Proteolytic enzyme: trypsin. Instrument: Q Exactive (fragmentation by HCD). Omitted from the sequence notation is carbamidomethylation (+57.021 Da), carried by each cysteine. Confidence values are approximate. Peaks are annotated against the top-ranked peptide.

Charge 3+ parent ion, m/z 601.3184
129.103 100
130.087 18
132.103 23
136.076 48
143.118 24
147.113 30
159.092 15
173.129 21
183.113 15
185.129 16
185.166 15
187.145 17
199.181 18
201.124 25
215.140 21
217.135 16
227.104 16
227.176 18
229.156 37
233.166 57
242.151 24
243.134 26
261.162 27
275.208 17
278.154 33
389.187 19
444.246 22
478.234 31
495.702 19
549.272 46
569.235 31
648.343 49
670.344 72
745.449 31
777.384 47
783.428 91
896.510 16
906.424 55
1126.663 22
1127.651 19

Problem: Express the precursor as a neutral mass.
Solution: From (m/z − 1.00728) × 3 we get 1800.933 Da.

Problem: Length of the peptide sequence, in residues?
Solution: The peptide is 16 residues long.

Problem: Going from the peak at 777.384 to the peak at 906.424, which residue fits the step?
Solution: The gap comes to 129.040. The residue that fits is glutamate (E), residue mass 129.043.

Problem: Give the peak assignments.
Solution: {"147.11": "y1 +K", "278.15": "y2 +M", "478.23": "y4 +AE", "549.27": "y5 +A", "648.34": "y6 +V", "777.38": "y7 +E", "906.42": "y8 +E", "444.25": "b4", "670.34": "b6 +PE", "783.43": "b7 +I", "896.51": "b8 +L", "129.10": "y1-H2O", "130.09": "y1-NH3", "389.19": "y3-H2O", "227.10": "b2-NH3", "173.13": "int. VT-CO", "183.11": "int. VT-H2O", "199.18": "int. IL-CO", "201.12": "int. VT", "215.14": "int. EI-CO", "227.18": "int. IL", "242.15": "int. VAA", "243.13": "int. EI"}

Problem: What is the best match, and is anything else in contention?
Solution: KDVTPEILEEVAAEMK - confident, 99%

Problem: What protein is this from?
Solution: Tropomodulin (NEMVEDRAFT_v1g102755, A7S397), residues 202 to 217.

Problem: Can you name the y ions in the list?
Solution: y1, y2, y4, y5, y6, y7 and y8.

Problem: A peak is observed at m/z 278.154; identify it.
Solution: m/z 278.154 is assigned as y2, that is, the last 2 residues (MK), charge 1+.

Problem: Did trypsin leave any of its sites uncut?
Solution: 1 found, after K1.